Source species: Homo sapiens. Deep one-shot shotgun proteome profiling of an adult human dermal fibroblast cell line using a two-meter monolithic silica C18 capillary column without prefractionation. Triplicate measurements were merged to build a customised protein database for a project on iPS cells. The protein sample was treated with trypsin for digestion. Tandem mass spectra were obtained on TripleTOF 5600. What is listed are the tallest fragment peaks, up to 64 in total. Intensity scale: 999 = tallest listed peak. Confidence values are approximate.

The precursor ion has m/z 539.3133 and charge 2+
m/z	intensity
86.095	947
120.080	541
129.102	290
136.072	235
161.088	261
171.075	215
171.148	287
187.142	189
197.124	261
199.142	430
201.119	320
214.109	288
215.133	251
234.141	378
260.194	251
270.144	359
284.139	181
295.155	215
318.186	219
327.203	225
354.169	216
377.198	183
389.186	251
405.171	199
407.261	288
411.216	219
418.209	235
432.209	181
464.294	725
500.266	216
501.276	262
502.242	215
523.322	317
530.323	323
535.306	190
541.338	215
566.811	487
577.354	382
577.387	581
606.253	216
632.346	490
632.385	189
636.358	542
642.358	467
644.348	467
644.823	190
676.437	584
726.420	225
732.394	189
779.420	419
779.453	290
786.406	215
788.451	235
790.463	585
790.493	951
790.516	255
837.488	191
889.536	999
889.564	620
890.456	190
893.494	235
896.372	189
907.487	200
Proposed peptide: STVNVLGFLK
ID confidence: very likely
Precursor error: -10.2 ppm
Source protein: Receptor-type tyrosine-protein phosphatase gamma (PTPRG, P23470)
Precursor neutral mass: 1076.612 Da
Order taken from the database: S1-T2, G7-F8, L9-K10
What each peak is: 260.194 = y(2), 464.294 = y(4), 577.387 = y(5), 676.437 = y(6), 790.493 = y(7), 889.564 = y(8), 501.276 = b(5), 129.102 = y(1)-H2O, 171.075 = b(2)-H2O, 270.144 = b(3)-H2O, 530.323 = precursor-H2O^2, 318.186 = int LGF, 86.095 = immonium L/I, 120.080 = immonium F